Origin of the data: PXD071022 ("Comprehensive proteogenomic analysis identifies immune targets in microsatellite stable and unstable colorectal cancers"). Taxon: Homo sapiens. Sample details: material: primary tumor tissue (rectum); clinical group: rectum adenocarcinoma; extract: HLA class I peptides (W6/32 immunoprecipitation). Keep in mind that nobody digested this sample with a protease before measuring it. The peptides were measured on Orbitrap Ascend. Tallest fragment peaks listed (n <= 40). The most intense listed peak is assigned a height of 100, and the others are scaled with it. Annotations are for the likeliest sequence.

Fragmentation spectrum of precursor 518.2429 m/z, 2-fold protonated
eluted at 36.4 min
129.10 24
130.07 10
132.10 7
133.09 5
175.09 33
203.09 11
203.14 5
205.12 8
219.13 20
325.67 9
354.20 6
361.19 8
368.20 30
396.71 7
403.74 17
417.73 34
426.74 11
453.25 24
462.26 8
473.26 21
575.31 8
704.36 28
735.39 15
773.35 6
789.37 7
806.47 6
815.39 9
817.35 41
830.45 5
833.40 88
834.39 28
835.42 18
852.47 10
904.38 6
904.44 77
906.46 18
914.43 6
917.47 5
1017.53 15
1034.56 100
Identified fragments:
132.10  y1 +L
219.13  y2 +S
575.31  y5 +RAE
704.36  y6 +E
833.40  y7 +E
904.44  y8 +A
203.09  b2 +MA
817.35  b7
904.38  b8 +S
815.39  y7-H2O
175.09  a2
Peptide: MAEERAESL, probability 0.99
Monoisotopic mass: 1034.4703 Da
Bonds covered: 6 of 8
Taxon: Homo sapiens
Observed mass: 1034.471 Da
Residues the ladder does not order: R5-E7
Probable second peptide in the scan: KAMEKLESV (2+, m/z 517.78): y2 205.12, b7 830.45, y7 835.42, y8 906.46, b8 917.47